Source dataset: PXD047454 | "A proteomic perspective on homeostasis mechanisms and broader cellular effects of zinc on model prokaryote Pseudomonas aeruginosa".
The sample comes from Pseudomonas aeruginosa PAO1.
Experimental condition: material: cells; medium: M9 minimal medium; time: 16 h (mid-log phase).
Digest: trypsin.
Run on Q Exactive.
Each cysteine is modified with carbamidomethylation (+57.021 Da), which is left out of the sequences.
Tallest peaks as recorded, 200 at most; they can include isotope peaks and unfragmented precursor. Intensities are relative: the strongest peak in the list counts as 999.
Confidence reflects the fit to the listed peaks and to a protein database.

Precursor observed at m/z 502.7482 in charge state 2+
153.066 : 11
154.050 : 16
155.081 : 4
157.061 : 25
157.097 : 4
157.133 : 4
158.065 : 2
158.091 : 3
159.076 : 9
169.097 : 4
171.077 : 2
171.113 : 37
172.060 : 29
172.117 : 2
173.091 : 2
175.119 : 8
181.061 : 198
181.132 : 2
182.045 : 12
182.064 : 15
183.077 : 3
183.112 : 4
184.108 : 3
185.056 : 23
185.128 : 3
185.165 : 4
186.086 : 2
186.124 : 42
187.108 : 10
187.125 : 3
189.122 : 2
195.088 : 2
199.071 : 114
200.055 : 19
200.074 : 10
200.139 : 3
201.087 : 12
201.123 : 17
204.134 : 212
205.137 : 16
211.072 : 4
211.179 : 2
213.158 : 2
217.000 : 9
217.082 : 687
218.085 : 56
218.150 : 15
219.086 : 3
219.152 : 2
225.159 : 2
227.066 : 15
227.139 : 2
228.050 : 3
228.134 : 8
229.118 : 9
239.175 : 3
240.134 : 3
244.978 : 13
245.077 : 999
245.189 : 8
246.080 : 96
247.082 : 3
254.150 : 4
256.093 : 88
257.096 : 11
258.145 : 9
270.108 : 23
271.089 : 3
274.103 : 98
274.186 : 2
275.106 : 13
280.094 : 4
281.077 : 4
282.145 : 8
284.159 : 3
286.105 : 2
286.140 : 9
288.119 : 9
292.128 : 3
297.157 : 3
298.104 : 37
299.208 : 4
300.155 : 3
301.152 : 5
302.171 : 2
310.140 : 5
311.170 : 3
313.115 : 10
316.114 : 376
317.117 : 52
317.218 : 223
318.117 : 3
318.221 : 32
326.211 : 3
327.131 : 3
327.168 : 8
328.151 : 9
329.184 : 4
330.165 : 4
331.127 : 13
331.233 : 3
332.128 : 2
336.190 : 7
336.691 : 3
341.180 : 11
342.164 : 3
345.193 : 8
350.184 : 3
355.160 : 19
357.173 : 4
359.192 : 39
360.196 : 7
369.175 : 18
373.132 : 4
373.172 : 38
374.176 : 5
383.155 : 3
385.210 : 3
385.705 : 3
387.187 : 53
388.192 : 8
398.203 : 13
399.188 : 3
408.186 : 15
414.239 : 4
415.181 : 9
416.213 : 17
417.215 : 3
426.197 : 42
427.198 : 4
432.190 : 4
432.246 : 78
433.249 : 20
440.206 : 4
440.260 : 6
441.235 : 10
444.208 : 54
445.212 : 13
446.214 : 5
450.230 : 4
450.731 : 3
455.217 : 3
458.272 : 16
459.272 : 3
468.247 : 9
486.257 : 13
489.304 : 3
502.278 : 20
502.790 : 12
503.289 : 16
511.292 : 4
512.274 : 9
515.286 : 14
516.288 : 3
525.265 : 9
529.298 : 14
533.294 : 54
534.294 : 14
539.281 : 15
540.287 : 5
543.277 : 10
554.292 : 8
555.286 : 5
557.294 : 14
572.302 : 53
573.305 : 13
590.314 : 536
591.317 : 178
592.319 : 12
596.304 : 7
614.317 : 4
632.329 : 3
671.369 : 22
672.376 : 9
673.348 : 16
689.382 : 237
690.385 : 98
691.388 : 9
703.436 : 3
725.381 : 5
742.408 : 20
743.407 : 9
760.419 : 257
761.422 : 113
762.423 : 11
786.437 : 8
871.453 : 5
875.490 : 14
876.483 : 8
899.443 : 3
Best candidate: DEAVGTDLGK 99%
Modifications: none; Chemical formula: C41H69N11O18; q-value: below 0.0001; Protein's organism: Pseudomonas aeruginosa; Neutral mass: 1003.482 Da; Order not fixed by the main ion series: D1-E2, G9-K10
What each peak is: 204.134 y2, 317.218 y3, 432.246 y4, 533.294 y5, 590.314 y6, 689.382 y7, 345.193 y7++, 760.419 y8, 245.077 b2, 316.114 b3, 415.181 b4, 187.108 y2-NH3, 299.208 y3-H2O, 414.239 y4-H2O, 515.286 y5-H2O, 258.145 y5-H2O++, 572.302 y6-H2O, 671.369 y7-H2O, 336.190 y7-H2O++, 742.408 y8-H2O, 871.453 y9-H2O, 227.066 b2-H2O, 298.104 b3-H2O, 217.082 a2, 288.119 a3, 387.187 a4, 157.097 internal-VG, 159.076 internal-GT, 171.113 internal-AV, 173.091 internal-EA-CO, 183.077 internal-EA-H2O, 201.087 internal-EA, 201.123 internal-DL-CO, 228.134 internal-AVG, 229.118 internal-DL, 256.093 internal-GTD-H2O, 274.103 internal-GTD, 282.145 internal-EAV-H2O, 286.140 internal-DLG, 300.155 internal-EAV, 329.184 internal-AVGT, 330.165 internal-TDL, 373.172 internal-VGTD, 172.117 internal-AV 13C, 205.137 y2 13C, 218.085 a2 13C, 246.080 b2 13C, 247.082 b2 13C2, 257.096 internal-GTD-H2O 13C, 275.106 internal-GTD 13C, 317.117 b3 13C, 318.221 y3 13C, 336.691 y7-H2O++ 13C, 374.176 internal-VGTD 13C, 388.192 a4 13C, 433.249 y4 13C, 516.288 y5-H2O 13C, 534.294 y5 13C, 573.305 y6-H2O 13C, 591.317 y6 13C, 592.319 y6 13C2, 672.376 y7-H2O 13C, 690.385 y7 13C, 691.388 y7 13C2, 743.407 y8-H2O 13C, 761.422 y8 13C, 762.423 y8 13C2
Further peaks fit a co-eluting peptide: KGDTLSAIAK [z=2] - 186.124 b2, 218.150 y2, 301.152 b3, 331.233 y3, 489.304 y5, 673.348 b7, 703.436 y7, 786.437 b8